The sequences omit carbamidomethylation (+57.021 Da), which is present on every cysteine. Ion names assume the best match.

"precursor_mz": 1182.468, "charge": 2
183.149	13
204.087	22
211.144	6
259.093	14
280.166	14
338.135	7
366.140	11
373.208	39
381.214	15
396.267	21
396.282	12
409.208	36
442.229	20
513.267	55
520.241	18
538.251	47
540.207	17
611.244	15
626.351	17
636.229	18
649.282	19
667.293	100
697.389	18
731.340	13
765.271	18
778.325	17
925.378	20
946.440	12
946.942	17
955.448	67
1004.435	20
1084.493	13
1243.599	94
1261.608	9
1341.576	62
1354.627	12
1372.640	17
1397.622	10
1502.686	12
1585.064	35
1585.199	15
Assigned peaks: 183.149 is int. PL-CO; 211.144 is int. PL; 259.093 is b2; 338.135 is b3-H2O; 373.208 is y3; 442.229 is y4-H3PO4; 513.267 is y5-H3PO4; 538.251 is b5-H3PO4; 540.207 is y4; 611.244 is y5; 626.351 is y6-H3PO4; 636.229 is b5; 667.293 is b6-H3PO4; 697.389 is y7-H3PO4; 765.271 is b6; 925.378 is b8-H3PO4; 1004.435 is y18-H3PO4++; 1084.493 is y10; 1243.599 is y12-H3PO4; 1341.576 is y12; 1372.640 is y13-H3PO4
Interpretation: EEPLS[Phospho]EEEPCTSTAIAS[Phospho]PEK
Conf.: high
Next best: none in contention
Chemical formula: C91H148N22O45P2S
Intensity explained: 62%
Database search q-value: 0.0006
Protein: Nucleolar protein 58 (NOP58, Q9Y2X3)
Position in protein: 498-517
Neutral mass: 2362.921 Da

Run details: The sample is from Homo sapiens. Sample details: strain: U2OS; material: cells; genotype: stable HA-RelA expression; treatment: etoposide; dose: 50 µM; time: 120 min; medium: DMEM with 10% FBS; extract: anti-HA RelA immunoprecipitation, TiO2 phosphopeptide enrichment. Proteins were subjected to digestion with trypsin. Recorded with HCD fragmentation (instrument: Q Exactive HF).